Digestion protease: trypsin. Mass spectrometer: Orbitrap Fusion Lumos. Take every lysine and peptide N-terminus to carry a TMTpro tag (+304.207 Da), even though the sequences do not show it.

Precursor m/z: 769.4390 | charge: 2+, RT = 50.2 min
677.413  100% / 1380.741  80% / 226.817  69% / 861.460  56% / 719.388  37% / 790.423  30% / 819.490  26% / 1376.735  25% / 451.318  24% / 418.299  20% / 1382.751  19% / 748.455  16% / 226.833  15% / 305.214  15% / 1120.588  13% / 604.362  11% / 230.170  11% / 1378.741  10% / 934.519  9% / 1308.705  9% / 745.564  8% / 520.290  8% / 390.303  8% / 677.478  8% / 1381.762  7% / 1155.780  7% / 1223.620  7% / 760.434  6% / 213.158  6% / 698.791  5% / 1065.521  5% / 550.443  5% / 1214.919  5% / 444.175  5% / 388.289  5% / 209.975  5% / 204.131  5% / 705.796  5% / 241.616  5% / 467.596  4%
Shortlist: {"LGQ(deam)DAAPEK": "98%"}
Modifications: deamidation on Q3
Chemical formula: C55[13C]14H114N12[15N]4O22
Calculated mass: 1536.8645 Da
Error: -0.7 ppm
Bonds covered: 6 of 8
Order not fixed by the main ion series: G2-Q3, P7-E8
Fragment ions: 305.21 [intact tag]; 390.30 [a1]; 418.30 [b1]; 451.32 [y1]; 604.36 [b3]; 677.41 [y3]; 719.39 [b4]; 748.46 [y4]; 760.43 [precursor-H2O^2]; 790.42 [b5]; 819.49 [y5]; 861.46 [b6]; 934.52 [y6]; 1120.59 [y8]